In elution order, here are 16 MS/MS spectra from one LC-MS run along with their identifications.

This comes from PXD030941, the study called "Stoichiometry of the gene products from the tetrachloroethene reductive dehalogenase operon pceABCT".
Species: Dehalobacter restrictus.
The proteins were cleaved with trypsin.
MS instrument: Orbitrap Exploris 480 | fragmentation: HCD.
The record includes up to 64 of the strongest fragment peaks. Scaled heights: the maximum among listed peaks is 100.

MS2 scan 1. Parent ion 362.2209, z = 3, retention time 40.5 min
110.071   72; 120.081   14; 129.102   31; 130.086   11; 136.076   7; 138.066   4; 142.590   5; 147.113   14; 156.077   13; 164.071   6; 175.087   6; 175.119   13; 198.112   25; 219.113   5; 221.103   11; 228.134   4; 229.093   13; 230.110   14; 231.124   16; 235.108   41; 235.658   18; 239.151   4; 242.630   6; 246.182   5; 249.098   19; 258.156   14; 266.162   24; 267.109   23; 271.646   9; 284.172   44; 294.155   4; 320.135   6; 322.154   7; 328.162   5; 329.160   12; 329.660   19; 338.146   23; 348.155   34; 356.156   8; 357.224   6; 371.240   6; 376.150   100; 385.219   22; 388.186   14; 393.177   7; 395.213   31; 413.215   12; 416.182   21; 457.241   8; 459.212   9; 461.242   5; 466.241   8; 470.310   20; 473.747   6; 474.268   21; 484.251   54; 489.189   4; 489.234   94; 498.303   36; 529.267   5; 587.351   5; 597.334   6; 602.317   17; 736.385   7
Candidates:
1) VREIINNVK: 90%
Calculated mass: 1083.6400 Da | Mass error: +0.8 ppm | From protein: Stage 0 sporulation protein A homolog (GQ588_07915, A0A857DGW4) | Measured neutral mass: 1083.641 Da
Peak labels:
mz,ion
498.303,b4
129.102,y1-H2O
385.219,b3
474.268,y4
470.310,a4
120.081,b2-NH3++
147.113,y1
130.086,y1-NH3
457.241,y4-NH3
357.224,a3
587.351,y5
246.182,y2
239.151,b2-NH3

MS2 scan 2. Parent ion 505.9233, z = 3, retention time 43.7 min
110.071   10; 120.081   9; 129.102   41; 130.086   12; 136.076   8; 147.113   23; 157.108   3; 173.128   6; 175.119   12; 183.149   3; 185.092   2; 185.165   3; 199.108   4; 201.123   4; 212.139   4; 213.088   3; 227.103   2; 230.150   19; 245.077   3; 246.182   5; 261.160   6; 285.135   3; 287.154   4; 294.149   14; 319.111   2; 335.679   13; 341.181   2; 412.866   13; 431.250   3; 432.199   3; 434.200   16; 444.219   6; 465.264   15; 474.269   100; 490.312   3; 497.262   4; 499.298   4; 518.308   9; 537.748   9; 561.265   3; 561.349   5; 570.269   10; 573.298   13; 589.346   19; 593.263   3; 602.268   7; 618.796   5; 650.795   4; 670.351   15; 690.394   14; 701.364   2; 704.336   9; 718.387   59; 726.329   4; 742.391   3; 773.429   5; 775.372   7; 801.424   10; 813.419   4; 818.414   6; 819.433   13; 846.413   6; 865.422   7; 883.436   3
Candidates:
1) RPSFSEAAPPETAR: 90%
Calculated mass: 1514.7478 Da | Mass error: +0.2 ppm | From protein: D-aminoacyl-tRNA deacylase (dtd, A0A857DHG7) | Measured neutral mass: 1514.748 Da
Peak labels:
mz,ion
670.351,y6
573.298,y5
335.679,y6++
175.119,y1
704.336,b6
120.081,F immonium
775.372,b7
818.414,a8
846.413,b8
287.154,y5++
157.108,y1-H2O
Another precursor seems to contribute: RITFAEM(+15.99)K (2+), giving y1 147.113, y2 294.149, b4 518.308, b5 589.346, b6 718.387, b7 865.422

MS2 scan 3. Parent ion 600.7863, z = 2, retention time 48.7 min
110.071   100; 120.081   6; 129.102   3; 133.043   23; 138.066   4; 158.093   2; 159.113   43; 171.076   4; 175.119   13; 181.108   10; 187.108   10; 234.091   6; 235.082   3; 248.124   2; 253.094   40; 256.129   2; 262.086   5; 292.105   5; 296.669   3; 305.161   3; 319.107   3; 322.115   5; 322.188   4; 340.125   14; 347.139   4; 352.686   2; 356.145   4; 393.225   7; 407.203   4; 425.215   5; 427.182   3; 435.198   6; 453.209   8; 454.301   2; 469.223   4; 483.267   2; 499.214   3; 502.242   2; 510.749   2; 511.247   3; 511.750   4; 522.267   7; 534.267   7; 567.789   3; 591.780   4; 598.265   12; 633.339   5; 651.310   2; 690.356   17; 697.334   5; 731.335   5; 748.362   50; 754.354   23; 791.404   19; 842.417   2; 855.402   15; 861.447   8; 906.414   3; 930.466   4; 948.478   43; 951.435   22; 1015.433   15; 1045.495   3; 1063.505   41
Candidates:
1) HDSLPEEAFR: 99%
Calculated mass: 1199.5571 Da | Mass error: +0.8 ppm | From protein: ATP synthase subunit beta (atpD, A0A857DMA9) | Measured neutral mass: 1199.558 Da
Peak labels:
mz,ion
110.071,H immonium
748.362,y6
948.478,y8
1063.505,y9
253.094,b2
340.125,b3
175.119,y1
861.447,y7
453.209,b4
522.267,y4
393.225,y3
120.081,F immonium
435.198,b4-H2O
322.115,b3-H2O
425.215,a4
731.335,y6-NH3
591.780,parent-H2O++
322.188,y2
356.145,internal PEE
930.466,y8-H2O
235.082,b2-H2O
427.182,internal PEEA
1045.495,y9-H2O
305.161,y2-NH3
158.093,y1-NH3
651.310,y5
Another precursor seems to contribute: SVC(+57.02)TGVEM(+15.99)FR (2+), giving b2 187.108, b3 347.139, y3 469.223, y4 598.265, y5 697.334, y6 754.354, y7 855.402, y8 1015.433

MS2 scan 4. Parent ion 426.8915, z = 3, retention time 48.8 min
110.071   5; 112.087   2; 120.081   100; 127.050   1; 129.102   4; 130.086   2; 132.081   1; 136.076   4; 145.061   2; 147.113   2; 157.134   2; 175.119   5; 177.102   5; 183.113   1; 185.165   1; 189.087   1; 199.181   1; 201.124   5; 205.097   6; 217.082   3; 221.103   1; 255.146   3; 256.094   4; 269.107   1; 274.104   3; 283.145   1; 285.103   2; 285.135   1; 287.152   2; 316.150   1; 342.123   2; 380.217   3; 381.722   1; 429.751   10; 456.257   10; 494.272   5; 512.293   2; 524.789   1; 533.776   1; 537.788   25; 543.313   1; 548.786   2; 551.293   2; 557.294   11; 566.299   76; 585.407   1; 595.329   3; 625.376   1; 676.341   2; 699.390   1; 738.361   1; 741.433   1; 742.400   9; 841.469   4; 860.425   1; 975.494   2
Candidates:
1) FGSEVFRPSPR: 99%
Calculated mass: 1277.6517 Da | Mass error: +0.8 ppm | From protein: NADH-quinone oxidoreductase subunit B (nuoB, A0A857DHA6) | Measured neutral mass: 1277.653 Da
Peak labels:
mz,ion
120.081,F immonium
566.299,y10++
537.788,y9++
557.294,y10-H2O++
456.257,y4
429.751,y7++
742.400,y6-NH3
205.097,b2
177.102,a2
175.119,y1
494.272,y8++
256.094,internal GSE-H2O
841.469,y7-NH3
595.329,y5-NH3
217.082,internal SE
380.217,y6++
274.104,internal GSE
255.146,y2-NH3
112.087,R-NH3 immonium
145.061,internal GS
189.087,internal SE-CO
127.050,internal GS-H2O
316.150,internal SEV

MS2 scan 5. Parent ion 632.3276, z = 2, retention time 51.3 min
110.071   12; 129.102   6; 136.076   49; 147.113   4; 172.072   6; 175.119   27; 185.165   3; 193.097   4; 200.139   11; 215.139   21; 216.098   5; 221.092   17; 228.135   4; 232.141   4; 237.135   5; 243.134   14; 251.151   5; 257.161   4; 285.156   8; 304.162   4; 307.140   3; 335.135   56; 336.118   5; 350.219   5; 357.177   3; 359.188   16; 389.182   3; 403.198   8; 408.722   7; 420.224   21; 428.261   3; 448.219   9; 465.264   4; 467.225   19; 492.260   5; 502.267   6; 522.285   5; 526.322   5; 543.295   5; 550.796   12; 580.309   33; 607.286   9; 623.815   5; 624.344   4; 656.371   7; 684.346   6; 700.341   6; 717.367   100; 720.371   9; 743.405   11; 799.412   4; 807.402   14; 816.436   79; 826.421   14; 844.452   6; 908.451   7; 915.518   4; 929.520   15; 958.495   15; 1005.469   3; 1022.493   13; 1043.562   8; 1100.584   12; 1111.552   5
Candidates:
1) YGNIVHLYER: 99%
Calculated mass: 1262.6408 Da | Mass error: -0.1 ppm | From protein: Pyruvate carboxylase (GQ588_04750, A0A857DFD8) | Measured neutral mass: 1262.641 Da
Peak labels:
mz,ion
717.367,y5
816.436,y6
335.135,b3
136.076,Y immonium
580.309,y4
175.119,y1
420.224,a4
467.225,y3
221.092,b2
359.188,y5++
929.520,y7
1100.584,y9
110.071,H immonium
550.796,y9++
200.139,internal NI-CO
448.219,b4
1043.562,y8
285.156,internal GNI
408.722,y6++
700.341,y5-NH3
172.072,internal GN
684.346,b6
623.815,parent-NH3++
251.151,internal HL
350.219,internal IVH
522.285,y8++
237.135,internal VH
304.162,y2
228.135,internal NI
193.097,a2
465.264,y7++
799.412,y6-NH3
307.140,a3
Another precursor seems to contribute: LENTSLDM(+15.99)LGR (2+), giving y2 232.141, b2 243.134, b3 357.177, y4 492.260, y5 607.286, y6 720.371, y7 807.402, y8 908.451, y9 1022.493

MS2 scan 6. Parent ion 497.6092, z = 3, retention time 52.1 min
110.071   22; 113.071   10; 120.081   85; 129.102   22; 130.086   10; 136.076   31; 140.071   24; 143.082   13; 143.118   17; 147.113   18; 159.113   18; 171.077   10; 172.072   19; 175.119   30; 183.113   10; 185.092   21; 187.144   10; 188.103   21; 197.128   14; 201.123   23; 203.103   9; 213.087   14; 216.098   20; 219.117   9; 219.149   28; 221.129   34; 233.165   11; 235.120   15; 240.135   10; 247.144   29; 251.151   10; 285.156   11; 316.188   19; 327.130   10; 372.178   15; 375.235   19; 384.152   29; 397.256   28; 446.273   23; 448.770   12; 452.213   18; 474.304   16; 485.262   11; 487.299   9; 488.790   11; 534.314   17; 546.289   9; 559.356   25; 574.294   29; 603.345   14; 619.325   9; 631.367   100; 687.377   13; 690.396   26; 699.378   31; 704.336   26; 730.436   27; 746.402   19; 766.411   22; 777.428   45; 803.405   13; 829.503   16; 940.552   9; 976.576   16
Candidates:
1) ETNGIFVVPHHLK: 99%
Calculated mass: 1489.8041 Da | Mass error: +1.1 ppm | From protein: LysR family transcriptional regulator (GQ588_06400, A0A857DII0) | Measured neutral mass: 1489.806 Da
Peak labels:
mz,ion
631.367,y5
120.081,F immonium
384.152,b4-H2O
397.256,y3
730.436,y6
129.102,y1-H2O
110.071,H immonium
316.188,y5++
147.113,y1
534.314,y4
976.576,y8
829.503,y7
372.178,internal PHH
213.087,b2-H2O
285.156,internal NGI
485.262,internal PHHL
488.790,y8++
130.086,y1-NH3
327.130,b3-H2O
203.103,a2
Another precursor seems to contribute: EVYEVSLR (2+), giving y1 175.119, y3 375.235, y4 474.304, y5 603.345, y6 766.411

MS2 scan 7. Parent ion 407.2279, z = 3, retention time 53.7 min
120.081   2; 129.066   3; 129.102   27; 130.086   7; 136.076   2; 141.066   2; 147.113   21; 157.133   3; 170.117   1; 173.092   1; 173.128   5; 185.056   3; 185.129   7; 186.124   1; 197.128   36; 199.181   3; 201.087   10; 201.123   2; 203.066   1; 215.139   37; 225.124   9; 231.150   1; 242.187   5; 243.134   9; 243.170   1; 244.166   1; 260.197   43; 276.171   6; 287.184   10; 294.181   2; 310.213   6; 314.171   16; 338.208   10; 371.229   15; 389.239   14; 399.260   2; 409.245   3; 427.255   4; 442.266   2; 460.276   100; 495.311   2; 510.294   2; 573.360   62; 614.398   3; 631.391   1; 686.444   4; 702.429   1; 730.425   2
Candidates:
1) DDIRPISYIK: 90%
Calculated mass: 1218.6608 Da | Mass error: +0.8 ppm | From protein: Antitoxin (GQ588_03550, A0A857DFX0) | Measured neutral mass: 1218.662 Da
Peak labels:
mz,ion
260.197,y2
129.102,y1-H2O
147.113,y1
130.086,y1-NH3
242.187,y2-H2O
136.076,Y immonium
495.311,y8++
510.294,y4
203.066,a2
702.429,y6-H2O
243.170,y2-NH3

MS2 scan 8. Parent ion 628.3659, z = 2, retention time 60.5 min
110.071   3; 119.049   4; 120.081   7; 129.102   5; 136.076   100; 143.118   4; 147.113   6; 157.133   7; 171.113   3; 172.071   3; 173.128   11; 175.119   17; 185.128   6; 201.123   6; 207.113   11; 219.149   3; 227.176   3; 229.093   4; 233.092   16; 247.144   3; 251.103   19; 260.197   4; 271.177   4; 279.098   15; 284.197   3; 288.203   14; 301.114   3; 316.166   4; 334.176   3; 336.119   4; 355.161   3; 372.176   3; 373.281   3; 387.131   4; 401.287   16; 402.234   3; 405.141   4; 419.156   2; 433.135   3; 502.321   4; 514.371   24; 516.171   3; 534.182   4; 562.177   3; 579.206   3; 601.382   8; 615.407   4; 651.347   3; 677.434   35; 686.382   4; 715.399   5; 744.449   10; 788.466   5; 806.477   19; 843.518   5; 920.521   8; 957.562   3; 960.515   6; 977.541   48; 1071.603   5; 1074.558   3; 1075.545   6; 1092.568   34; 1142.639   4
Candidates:
1) IANNVEIEILK: 90%
Calculated mass: 1254.7184 Da | Mass error: -0.9 ppm | From protein: Preprotein translocase subunit YajC (yajC, A0A857DK49) | Measured neutral mass: 1254.717 Da
Peak labels:
mz,ion
744.449,y6
157.133,a2
185.128,b2
147.113,y1
129.102,y1-H2O
843.518,y7
1071.603,y9
502.321,y4
615.407,y5
271.177,a3
1142.639,y10
260.197,y2
373.281,y3
957.562,y8
Another precursor seems to contribute: YDGNEYLILR (2+), giving y1 175.119, b2 279.098, y2 288.203, b3 336.119, y3 401.287, y4 514.371, b5 579.206, y5 677.434, y6 806.477, y7 920.521, y8 977.541, y9 1092.568

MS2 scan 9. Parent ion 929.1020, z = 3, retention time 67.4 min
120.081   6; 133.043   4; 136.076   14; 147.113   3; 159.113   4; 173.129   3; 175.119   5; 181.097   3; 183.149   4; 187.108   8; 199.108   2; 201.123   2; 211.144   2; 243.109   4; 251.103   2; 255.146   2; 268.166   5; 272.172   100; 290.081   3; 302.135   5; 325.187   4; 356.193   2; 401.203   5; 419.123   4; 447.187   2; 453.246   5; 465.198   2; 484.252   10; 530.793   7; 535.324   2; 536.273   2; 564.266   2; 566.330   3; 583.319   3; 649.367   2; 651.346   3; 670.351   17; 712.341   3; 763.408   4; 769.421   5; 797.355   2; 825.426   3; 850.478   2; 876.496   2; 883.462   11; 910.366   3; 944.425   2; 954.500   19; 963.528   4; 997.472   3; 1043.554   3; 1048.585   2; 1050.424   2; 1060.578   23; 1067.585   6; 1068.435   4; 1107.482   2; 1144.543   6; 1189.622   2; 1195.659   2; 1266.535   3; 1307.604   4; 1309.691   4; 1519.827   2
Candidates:
1) LSPYHNIGDFYC(+57.02)EEPSLNNFLQK: 99%
Calculated mass: 2784.2854 Da | Mass error: -0.4 ppm | From protein: N-acetyltransferase domain-containing protein (GQ588_12415, A0A857DJB1) | Measured neutral mass: 2784.284 Da
Peak labels:
mz,ion
1060.578,y9
136.076,Y immonium
530.793,y9++
1144.543,b10
120.081,F immonium
268.166,y4++
133.043,C(cam) immonium
1307.604,b11
419.123,internal C(+57.02)EE
763.408,y6
325.187,y5++
963.528,y8
997.472,b9
147.113,y1
825.426,b7
173.129,a2
1043.554,y9-NH3
712.341,b6
1189.622,y10
201.123,b2
564.266,b10-NH3++
649.367,y5
876.496,y7
535.324,y4

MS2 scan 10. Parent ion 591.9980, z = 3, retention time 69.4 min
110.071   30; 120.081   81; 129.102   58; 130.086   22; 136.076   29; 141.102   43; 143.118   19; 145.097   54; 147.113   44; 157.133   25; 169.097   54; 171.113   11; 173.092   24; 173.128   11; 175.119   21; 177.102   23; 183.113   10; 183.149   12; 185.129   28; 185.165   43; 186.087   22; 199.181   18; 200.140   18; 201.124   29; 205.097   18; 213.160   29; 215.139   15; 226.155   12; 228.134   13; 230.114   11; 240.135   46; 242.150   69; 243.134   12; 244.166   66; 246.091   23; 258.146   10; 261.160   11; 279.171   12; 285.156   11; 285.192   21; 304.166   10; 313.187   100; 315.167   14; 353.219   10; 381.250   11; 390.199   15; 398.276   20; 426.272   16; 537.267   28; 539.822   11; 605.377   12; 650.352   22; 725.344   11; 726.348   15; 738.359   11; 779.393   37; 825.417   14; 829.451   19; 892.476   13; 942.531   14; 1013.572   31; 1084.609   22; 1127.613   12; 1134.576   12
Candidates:
1) VIISGGIGGGAIEIFNEK: 90%
Calculated mass: 1772.9672 Da | Mass error: +2.8 ppm | From protein: Iron-sulfur cluster carrier protein (GQ588_01685, A0A857DFI4) | Measured neutral mass: 1772.972 Da
Peak labels:
mz,ion
120.081,F immonium
242.150,internal GAI
129.102,y1-H2O
147.113,y1
185.165,a2
779.393,y6
213.160,b2
537.267,y4
650.352,y5
130.086,y1-NH3
186.087,internal GGA
829.451,y17-NH3++
390.199,y3
315.167,internal ISGG
892.476,y7
228.134,internal GGI
1134.576,y11
285.156,internal GGIG
258.146,y2-H2O

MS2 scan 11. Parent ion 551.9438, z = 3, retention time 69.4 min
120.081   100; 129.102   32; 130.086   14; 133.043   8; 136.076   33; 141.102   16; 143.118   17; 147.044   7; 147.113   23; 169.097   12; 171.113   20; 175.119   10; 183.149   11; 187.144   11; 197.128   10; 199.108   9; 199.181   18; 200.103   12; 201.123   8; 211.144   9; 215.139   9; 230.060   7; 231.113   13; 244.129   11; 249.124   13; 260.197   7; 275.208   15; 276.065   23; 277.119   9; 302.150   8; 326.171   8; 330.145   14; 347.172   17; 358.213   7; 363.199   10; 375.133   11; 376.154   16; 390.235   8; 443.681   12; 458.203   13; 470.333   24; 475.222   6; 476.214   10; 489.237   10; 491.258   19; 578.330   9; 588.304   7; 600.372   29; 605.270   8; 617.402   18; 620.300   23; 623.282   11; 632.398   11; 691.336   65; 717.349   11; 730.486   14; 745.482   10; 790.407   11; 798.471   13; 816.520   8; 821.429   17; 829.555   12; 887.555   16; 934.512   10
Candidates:
1) IM(+15.99)DLVEFVAEQTSR: 99%
Calculated mass: 1652.8080 Da | Mass error: +1.0 ppm | From protein: GTPase Der (der, A0A857DK78) | Measured neutral mass: 1652.810 Da
Peak labels:
mz,ion
120.081,F immonium
691.336,y6
620.300,y5
491.258,y4
376.154,b3
790.407,y7
717.349,b6
175.119,y1
197.128,b2-CH4SO
489.237,b4
363.199,y3
588.304,b5
475.222,internal M(+15.99)DLV
Another precursor seems to contribute: C(+57.02)DVIFPLIK (2+), giving y1 147.113, y2 260.197, b2 276.065, b3 375.133, y4 470.333, y5 617.402, y6 730.486, y7 829.555

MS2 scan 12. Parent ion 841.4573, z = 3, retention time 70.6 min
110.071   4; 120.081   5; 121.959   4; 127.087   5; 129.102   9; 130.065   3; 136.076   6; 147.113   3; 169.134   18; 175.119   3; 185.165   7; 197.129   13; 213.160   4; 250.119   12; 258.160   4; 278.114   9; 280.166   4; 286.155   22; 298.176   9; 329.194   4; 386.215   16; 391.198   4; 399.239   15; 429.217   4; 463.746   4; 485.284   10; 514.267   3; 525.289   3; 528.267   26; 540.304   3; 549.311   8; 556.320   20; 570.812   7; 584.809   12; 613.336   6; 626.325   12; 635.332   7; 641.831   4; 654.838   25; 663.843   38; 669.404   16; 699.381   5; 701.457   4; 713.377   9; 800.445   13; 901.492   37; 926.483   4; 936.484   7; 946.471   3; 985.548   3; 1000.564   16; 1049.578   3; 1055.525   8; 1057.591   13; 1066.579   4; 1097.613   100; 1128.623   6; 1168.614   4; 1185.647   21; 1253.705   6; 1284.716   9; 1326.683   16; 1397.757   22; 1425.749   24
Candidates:
1) NYIHRLEELTGVPVTMLAVGPGR: 99%
Calculated mass: 2521.3475 Da | Mass error: +1.0 ppm | From protein: Adenylosuccinate synthetase (purA, A0A857DMI8) | Measured neutral mass: 2521.350 Da
Peak labels:
mz,ion
1097.613,y11
663.843,b11++
901.492,y9
654.838,b11-H2O++
1425.749,b12
1397.757,a12
556.320,y6
169.134,internal VP-CO
1000.564,y10
669.404,y7
1326.683,b11
386.215,y4
197.129,internal VP
800.445,y8
584.809,b9++
626.325,b10-H2O++
250.119,a2
485.284,y5
298.176,internal PVT
278.114,b2
713.377,b12++
1055.525,b8
549.311,y11++
635.332,b10++
613.336,internal PVTMLA
136.076,Y immonium
1253.705,y13
280.166,internal PVT-H2O
926.483,b7
429.217,internal PVTM
463.746,b7++
1168.614,b9
391.198,b3
1066.579,y20++
110.071,H immonium
329.194,y3
175.119,y1
540.304,y11-H2O++
Another precursor seems to contribute: VWLVGAGPSDAGLLTVK (2+), giving y1 147.113, b2 286.155, b3 399.239, y7 701.457, y11 1057.591, y12 1128.623, y13 1185.647, y14 1284.716

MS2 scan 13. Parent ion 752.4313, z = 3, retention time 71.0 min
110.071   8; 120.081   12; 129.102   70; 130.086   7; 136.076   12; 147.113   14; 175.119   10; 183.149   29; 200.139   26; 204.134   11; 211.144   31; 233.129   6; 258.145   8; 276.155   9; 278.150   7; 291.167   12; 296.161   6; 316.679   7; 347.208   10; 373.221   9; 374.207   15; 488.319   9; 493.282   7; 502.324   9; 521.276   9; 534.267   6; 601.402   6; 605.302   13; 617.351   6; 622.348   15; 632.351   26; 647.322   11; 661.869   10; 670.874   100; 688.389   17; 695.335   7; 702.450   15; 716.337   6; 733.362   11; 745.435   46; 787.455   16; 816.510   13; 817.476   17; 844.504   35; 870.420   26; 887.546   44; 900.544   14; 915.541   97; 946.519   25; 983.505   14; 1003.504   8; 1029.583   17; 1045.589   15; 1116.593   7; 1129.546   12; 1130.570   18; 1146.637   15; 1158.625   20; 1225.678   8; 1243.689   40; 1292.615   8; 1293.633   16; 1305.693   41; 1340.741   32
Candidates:
1) RFQTVIVAPPTVEDTISILR: 99%
Calculated mass: 2254.2685 Da | Mass error: +1.6 ppm | From protein: Chaperone protein ClpB (clpB, A0A857DIZ3) | Measured neutral mass: 2254.272 Da
Peak labels:
mz,ion
670.874,y12++
915.541,b8
745.435,b6
887.546,a8
1243.689,y11
844.504,b7
1340.741,y12
632.351,b5
946.519,y8
817.476,y7
702.450,y6
1045.589,y9
1146.637,y10
622.348,y11++
816.510,a7
120.081,F immonium
661.869,y12-H2O++
175.119,y1
373.221,b6++
488.319,y4
1225.678,y11-H2O
316.679,b5++
278.150,internal PPT-H2O
601.402,y5
296.161,internal PPT
Another precursor seems to contribute: AKFEELVADLIEK (2+), giving y1 147.113, b2 200.139, y2 276.155, b3 347.208, y4 502.324, y5 617.351, y6 688.389, y7 787.455, y8 900.544, b9 1003.504, y9 1029.583, b10 1116.593, y10 1158.625, y11 1305.693

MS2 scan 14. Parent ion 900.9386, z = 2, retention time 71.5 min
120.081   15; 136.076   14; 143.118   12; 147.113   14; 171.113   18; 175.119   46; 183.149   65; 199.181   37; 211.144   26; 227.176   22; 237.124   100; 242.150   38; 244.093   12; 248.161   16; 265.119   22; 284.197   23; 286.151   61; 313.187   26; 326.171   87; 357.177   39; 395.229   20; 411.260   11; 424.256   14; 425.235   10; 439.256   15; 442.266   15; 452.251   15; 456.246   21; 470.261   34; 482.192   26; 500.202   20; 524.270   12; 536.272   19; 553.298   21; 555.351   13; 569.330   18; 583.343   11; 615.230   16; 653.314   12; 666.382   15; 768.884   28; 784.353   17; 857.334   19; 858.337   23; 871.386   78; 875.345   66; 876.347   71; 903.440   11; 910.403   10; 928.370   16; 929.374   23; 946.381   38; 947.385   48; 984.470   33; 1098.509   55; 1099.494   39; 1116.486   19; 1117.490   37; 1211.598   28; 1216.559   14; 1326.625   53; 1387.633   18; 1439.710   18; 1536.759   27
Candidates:
1) TYPLDLNISMEEFTK: 99%
Calculated mass: 1799.8652 Da | Mass error: -1.4 ppm | From protein: Bifunctional protein FolD (folD, A0A857DF67) | Measured neutral mass: 1799.863 Da
Peak labels:
mz,ion
237.124,a2
326.171,internal PLD
871.386,y7
1098.509,y9
1326.625,y11
984.470,y8
768.884,y13++
1211.598,y10
1536.759,y13
265.119,b2
553.298,internal PLDLN
456.246,internal LDLN
395.229,y3
1439.710,y12
784.353,y6
248.161,y2
666.382,internal PLDLNI
120.081,F immonium
439.256,internal PLDL
136.076,Y immonium
147.113,y1
653.314,y5
524.270,y4

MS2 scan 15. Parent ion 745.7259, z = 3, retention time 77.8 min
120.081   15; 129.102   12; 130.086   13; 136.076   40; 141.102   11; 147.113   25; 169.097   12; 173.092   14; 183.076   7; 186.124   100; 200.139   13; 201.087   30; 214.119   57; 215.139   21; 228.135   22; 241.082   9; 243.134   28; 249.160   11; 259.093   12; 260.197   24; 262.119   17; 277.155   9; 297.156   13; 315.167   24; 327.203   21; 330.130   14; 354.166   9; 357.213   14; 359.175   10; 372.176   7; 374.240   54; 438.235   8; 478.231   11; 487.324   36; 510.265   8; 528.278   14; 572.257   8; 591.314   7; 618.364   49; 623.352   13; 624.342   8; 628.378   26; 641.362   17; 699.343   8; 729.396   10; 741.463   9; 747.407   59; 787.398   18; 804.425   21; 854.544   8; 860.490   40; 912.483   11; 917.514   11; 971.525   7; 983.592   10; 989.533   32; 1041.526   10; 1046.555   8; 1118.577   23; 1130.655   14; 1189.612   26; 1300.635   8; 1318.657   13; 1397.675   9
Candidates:
1) NVINSLYLEAEELEMLNLK: 99%
Calculated mass: 2234.1504 Da | Mass error: +2.4 ppm | From protein: 3-methyl-2-oxobutanoate dehydrogenase subunit VorB (vorB, A0A857DJL7) | Measured neutral mass: 2234.156 Da
Peak labels:
mz,ion
186.124,a2
747.407,y6
214.119,b2
374.240,y3
618.364,y5
860.490,y7
136.076,Y immonium
487.324,y4
989.533,y8
201.087,internal EA
243.134,internal LE
1189.612,y10
147.113,y1
260.197,y2
315.167,internal INS
1118.577,y9
228.135,internal IN
327.203,b3
804.425,b7
215.139,internal LE-CO
787.398,b7-NH3
641.362,b6
528.278,b5
357.213,y3-NH3
173.092,internal EA-CO
330.130,internal EAE
1318.657,y11
297.156,internal INS-H2O
623.352,b6-H2O
130.086,y1-NH3
200.139,internal IN-CO
129.102,y1-H2O
259.093,internal EE
249.160,internal LY-CO
478.231,internal NSLY
917.514,b8
359.175,internal MLN
729.396,y6-H2O
277.155,internal LY
354.166,internal EEL-H2O
241.082,internal EE-H2O
510.265,b5-H2O
1046.555,b9
1300.635,y11-H2O
183.076,internal EA-H2O
372.176,internal EEL
971.525,y8-H2O

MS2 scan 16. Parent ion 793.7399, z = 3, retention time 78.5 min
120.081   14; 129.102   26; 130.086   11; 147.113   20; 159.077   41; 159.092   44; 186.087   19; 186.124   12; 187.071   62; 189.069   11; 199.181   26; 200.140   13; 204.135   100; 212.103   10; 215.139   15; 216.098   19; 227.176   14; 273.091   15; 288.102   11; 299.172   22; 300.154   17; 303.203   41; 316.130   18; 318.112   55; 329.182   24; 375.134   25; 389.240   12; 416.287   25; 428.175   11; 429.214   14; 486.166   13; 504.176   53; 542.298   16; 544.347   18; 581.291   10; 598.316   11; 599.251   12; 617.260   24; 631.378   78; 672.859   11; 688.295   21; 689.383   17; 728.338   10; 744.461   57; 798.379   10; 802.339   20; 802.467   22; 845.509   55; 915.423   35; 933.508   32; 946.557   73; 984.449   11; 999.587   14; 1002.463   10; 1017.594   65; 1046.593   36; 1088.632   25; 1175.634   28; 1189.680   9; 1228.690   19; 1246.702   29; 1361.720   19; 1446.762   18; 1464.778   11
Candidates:
1) DAMGEIANISMGTAATTLSQLVGK: 90%
Calculated mass: 2378.1821 Da | Mass error: +6.6 ppm | From protein: Flagellar motor switch phosphatase FliY (fliY, A0A857DLH7) | Measured neutral mass: 2378.198 Da
Peak labels:
mz,ion
204.135,y2
631.378,y6
946.557,y9
1017.594,y10
187.071,b2
744.461,y7
845.509,y8
318.112,b3
504.176,b5
303.203,y3
159.077,a2
915.423,b9
1246.702,y13
129.102,y1-H2O
375.134,b4
416.287,y4
1088.632,y11
329.182,internal LSQ
617.260,b6
299.172,internal IAN
688.295,b7
147.113,y1
802.339,b8
186.087,internal AN
1228.690,y13-H2O
216.098,internal SQ
1446.762,y15-H2O
544.347,y5
300.154,internal GEI
215.139,internal TL
999.587,y10-H2O
486.166,b5-H2O
599.251,b6-H2O
186.124,y2-H2O
984.449,b10-H2O
189.069,internal MG
1464.778,y15
130.086,y1-NH3
1002.463,b10
1189.680,y12
Another precursor seems to contribute: ILWELMINSVIEK (2+), giving b2 227.176, y3 389.240, b4 542.298, y6 689.383, y7 802.467, y8 933.508, y9 1046.593, y10 1175.634, y11 1361.720